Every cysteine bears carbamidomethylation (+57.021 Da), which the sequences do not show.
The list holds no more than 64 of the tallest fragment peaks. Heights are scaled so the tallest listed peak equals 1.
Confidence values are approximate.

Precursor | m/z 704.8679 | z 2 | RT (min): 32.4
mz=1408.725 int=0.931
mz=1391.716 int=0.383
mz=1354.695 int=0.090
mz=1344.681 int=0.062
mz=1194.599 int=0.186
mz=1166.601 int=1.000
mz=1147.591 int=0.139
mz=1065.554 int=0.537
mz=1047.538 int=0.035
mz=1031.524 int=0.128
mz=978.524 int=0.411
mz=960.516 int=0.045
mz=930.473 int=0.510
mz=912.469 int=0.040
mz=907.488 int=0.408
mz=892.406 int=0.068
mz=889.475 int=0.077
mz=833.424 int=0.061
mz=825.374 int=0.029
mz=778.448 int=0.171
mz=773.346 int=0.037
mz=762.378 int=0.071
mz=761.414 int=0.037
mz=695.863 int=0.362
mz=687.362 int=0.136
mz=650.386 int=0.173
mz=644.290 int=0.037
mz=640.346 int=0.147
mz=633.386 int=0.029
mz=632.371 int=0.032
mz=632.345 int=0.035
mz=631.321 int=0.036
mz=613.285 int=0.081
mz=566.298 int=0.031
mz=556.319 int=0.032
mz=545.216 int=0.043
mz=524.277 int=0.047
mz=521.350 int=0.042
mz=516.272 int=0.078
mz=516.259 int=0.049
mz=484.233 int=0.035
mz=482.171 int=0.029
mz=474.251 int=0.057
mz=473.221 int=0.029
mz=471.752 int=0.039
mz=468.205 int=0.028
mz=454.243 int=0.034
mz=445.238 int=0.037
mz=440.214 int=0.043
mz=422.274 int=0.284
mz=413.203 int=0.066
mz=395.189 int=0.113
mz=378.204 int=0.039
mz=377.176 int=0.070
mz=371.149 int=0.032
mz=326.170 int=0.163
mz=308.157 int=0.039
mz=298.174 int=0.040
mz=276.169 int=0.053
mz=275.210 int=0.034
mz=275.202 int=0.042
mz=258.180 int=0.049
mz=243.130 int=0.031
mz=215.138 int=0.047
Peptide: ELTSAEQEVFKK (confidence 99%)
PTMs: none; Chemical formula: C62H101N15O22; Precursor mass error: -2.3 ppm; Intensity explained: 65%; Cleavages seen: 10 of 11; Precursor neutral mass: 1407.721 Da; Order not shown by the fragments: none
Labelled peaks: 275.210 is y2 +KK, 422.274 is y3 +F, 521.350 is y4 +V, 650.386 is y5 +E, 778.448 is y6 +Q, 907.488 is y7 +E, 454.243 is y7++, 978.524 is y8 +A, 1065.554 is y9 +S, 1166.601 is y10 +T, 640.346 is y11++ +L, 243.130 is b2 +EL, 258.180 is y2-NH3, 632.371 is y5-H2O, 761.414 is y6-NH3, 889.475 is y7-H2O, 445.238 is y7-H2O++, 960.516 is y8-H2O, 1047.538 is y9-H2O, 524.277 is y9-H2O++, 326.170 is b3-H2O, 413.203 is b4-H2O, 484.233 is b5-H2O, 613.285 is b6-H2O, 215.138 is a2, 695.863 is parent-H2O++, 1408.725 is parent, 276.169 is int FK
Likely co-fragmented peptide: TIYTPASTVHYR, charge 2, m/z 704.87; its peaks: 378.204 is b3, 833.424 is y7, 930.473 is y8, 1031.524 is y9

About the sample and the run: Enzymatic digestion was performed using trypsin. Measured on timsTOF Pro.